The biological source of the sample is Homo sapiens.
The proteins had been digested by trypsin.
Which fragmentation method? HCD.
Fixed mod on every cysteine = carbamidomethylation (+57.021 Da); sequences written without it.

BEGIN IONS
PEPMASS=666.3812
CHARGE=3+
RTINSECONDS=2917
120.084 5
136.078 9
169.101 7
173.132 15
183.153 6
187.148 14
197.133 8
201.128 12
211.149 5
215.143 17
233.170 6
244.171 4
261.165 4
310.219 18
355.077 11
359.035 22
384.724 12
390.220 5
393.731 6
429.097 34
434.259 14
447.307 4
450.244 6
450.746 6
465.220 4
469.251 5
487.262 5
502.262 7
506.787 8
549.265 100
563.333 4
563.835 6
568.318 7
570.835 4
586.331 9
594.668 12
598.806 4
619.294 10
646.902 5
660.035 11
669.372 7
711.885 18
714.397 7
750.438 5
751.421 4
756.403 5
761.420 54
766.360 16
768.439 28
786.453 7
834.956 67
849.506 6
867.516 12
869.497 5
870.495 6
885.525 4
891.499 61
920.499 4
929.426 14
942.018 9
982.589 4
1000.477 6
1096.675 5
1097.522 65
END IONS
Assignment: ITNFVSLPLKVSPKDNPK
Probability correct: 60%
Fragment ions: 120.084 [imm. F], 215.143 [b2], 506.787 [y9^2], 563.333 [y10^2]